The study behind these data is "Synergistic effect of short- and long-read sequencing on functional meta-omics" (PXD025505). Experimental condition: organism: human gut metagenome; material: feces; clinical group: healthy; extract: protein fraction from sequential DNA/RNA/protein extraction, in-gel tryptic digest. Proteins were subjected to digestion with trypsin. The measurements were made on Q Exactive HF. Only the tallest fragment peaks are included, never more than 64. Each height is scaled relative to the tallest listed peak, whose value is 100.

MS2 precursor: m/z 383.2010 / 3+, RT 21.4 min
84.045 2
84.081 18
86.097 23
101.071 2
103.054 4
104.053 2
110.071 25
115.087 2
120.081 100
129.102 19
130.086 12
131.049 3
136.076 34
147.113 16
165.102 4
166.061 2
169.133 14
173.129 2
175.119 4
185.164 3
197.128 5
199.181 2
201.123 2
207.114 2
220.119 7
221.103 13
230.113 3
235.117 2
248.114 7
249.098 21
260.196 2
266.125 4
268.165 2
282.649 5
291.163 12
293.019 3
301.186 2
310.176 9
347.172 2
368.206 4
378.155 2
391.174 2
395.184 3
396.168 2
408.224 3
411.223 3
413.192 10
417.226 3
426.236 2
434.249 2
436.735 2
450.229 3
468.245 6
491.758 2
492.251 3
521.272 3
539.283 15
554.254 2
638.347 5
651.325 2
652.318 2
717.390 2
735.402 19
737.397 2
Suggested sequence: FQHPVAGTYK
Confidence in the match: near certain, 99%
Modified residues: none
Molecular formula: C54H78N14O14
Error: -0.9 ppm
Share of listed intensity explained: 70%
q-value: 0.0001
Neutral mass: 1146.581 Da
Explained peaks:
84.045 2 Imm-Q-NH3
84.081 18 Imm-K-NH3
86.097 23 ?
101.071 2 Imm-Q
103.054 4 ?
104.053 2 ?
110.071 25 Imm-H
115.087 2 ?
120.081 100 Imm-F
129.102 19 y1-H2O
130.086 12 y1-NH3
131.049 3 ?
136.076 34 Imm-Y
147.113 16 y1
165.102 4 ?
166.061 2 ?
169.133 14 PV-CO internal
173.129 2 ?
175.119 4 ?
185.164 3 ?
197.128 5 PV internal
199.181 2 ?
201.123 2 ?
207.114 2 ?
220.119 7 ?
221.103 13 ?
230.113 3 AGT internal
235.117 2 HP internal
248.114 7 ?
249.098 21 ?
260.196 2 ?
266.125 4 QH internal
268.165 2 PVA internal
282.649 5 ?
291.163 12 ?
293.019 3 ?
301.186 2 ?
310.176 9 y2
347.172 2 ?
368.206 4 y7++
378.155 2 ?
391.174 2 ?
395.184 3 b3-H2O
396.168 2 b3-NH3
408.224 3 ?
411.223 3 y3
413.192 10 b3
417.226 3 ?
426.236 2 PVAGT internal
434.249 2 ?
436.735 2 y8++
450.229 3 y4-H2O
468.245 6 y4
491.758 2 y9-H2O++
492.251 3 y9-NH3++
521.272 3 y5-H2O
539.283 15 y5
554.254 2 ?
638.347 5 y6
651.325 2 ?
652.318 2 ?
717.390 2 y7-H2O
735.402 19 y7
737.397 2 ?